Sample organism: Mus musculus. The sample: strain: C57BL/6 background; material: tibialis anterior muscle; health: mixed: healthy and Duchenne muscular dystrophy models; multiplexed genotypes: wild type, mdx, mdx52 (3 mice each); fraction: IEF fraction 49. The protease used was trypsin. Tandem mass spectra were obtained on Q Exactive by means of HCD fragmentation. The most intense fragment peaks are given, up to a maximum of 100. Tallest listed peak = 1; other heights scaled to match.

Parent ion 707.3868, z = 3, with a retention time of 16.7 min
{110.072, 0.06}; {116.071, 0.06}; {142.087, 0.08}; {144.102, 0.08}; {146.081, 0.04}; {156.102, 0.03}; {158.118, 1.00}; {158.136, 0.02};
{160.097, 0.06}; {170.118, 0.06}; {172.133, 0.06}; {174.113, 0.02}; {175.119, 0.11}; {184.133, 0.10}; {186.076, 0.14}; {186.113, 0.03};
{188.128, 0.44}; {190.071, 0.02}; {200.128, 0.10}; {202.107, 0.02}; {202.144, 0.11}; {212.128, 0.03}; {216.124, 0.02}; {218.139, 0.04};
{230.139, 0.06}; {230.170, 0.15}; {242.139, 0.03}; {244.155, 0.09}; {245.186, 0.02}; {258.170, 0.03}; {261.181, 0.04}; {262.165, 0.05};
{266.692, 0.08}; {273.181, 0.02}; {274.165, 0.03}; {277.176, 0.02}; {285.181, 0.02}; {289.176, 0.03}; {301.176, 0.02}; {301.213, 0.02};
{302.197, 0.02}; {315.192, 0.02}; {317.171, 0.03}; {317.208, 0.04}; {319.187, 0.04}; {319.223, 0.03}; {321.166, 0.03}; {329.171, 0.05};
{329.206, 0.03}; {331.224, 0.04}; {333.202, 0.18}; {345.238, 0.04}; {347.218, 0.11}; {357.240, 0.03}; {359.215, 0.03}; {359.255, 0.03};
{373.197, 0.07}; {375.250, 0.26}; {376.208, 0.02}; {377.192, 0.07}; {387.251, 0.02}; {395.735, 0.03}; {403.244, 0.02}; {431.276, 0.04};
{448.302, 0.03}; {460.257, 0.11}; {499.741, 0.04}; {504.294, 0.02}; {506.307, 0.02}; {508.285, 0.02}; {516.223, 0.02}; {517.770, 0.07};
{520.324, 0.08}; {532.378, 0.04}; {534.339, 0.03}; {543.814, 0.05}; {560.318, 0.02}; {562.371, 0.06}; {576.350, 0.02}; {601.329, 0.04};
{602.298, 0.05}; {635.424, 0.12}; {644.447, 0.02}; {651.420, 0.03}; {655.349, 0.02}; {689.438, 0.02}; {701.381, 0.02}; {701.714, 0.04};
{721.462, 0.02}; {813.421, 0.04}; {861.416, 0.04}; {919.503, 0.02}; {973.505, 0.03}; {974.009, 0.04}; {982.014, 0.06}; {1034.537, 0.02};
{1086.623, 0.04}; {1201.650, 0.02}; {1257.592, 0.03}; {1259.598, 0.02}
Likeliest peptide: [+229.1629]-GK[+229.1629]TPEDDEEEK[+229.1629]R
Confidence: 90%
Modifications: a TMT 6/10/11-plex tag on the N-terminus, a TMT 6/10/11-plex tag on K2 and a TMT 6/10/11-plex tag on K11
Elemental formula: C81[13C]12H153N20[15N]3O32
Calculated monoisotopic mass: 2119.1366 Da
Mass error: +0.9 ppm
Share of listed intensity explained: 14%
Stretches of unproven order: G1-K2, T3-D6
Peaks accounted for:
* 175.119 = y1
* 532.378 = y2
* 266.692 = y2++
* 395.735 = y4++
* 919.503 = y5
* 460.257 = y5++
* 1034.537 = y6
* 517.770 = y6++
* 644.447 = b2
* 1086.623 = b6
* 543.814 = b6++
* 1201.650 = b7
* 601.329 = b7++
* 701.381 = prec-H2O+++
* 701.714 = prec-NH3+++
* 230.170 = intact tag